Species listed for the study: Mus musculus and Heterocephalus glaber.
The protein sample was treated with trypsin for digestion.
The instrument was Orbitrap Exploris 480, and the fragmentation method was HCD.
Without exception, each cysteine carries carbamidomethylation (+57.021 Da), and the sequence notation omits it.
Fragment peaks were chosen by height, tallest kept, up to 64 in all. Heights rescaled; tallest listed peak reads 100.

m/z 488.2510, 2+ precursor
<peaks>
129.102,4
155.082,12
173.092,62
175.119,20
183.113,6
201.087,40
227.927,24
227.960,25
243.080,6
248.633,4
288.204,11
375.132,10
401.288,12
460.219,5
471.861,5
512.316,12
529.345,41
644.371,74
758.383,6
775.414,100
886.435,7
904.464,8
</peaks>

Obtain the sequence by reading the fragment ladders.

The precursor's neutral mass is 974.487 Da, given m/z 488.2510 and charge 2+.

Reading the y ions from the C-terminus, with water plus a proton (19.018) as the start:
y1 175.119: +156.101 = R
y2 288.204: +113.085 = L/I
y3 401.288: +113.084 = L/I
y4 529.345: +128.057 = Q
y5 644.371: +115.026 = D
y6 775.414: +131.043 = M
y7 904.464: +129.050 = E
Last y ion to MH+: 71.03 = A

Match = AEMDQILR, mass (calc.) = 974.486 Da. Telling L from I takes more than these masses.

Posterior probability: 99%
Ion assignments: 175.119 y1, 288.204 y2, 401.288 y3, 529.345 y4, 644.371 y5, 775.414 y6, 904.464 y7, 201.087 b2, 512.316 y4-NH3, 758.383 y6-NH3, 173.092 a2, 375.132 int MDQ